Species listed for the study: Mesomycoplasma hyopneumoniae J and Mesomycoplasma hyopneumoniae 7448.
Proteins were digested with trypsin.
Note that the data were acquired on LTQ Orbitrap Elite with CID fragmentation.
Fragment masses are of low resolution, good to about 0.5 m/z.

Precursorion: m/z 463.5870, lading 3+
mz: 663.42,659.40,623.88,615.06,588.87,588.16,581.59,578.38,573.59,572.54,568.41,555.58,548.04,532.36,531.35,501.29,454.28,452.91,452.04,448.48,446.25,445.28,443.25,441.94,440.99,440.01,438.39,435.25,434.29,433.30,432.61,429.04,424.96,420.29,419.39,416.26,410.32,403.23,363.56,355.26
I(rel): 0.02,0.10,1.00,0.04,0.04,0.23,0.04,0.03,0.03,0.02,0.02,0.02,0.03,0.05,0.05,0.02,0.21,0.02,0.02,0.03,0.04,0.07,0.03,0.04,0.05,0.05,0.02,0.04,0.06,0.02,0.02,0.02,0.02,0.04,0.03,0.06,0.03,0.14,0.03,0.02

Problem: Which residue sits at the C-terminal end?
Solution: Arginine [R].

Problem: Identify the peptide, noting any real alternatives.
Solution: AAANELRMPLFR
Reliability: firm
Other possibilities: none found

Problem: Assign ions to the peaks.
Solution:
588.16	y(9)^2+
623.88	y(10)^2+
659.40	y(11)^2+

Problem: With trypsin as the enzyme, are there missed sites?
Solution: Yes: after R7 (1 in all).

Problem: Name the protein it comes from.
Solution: Enolase (eno, Q4AA88, Mesomycoplasma hyopneumoniae), residues 125 to 136.

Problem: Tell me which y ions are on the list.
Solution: y9, y10 and y11.

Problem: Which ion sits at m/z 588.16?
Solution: The peak at m/z 588.16 is assigned to y(9)^2+, which represents the last 9 residues (NELRMPLFR), charge 2+.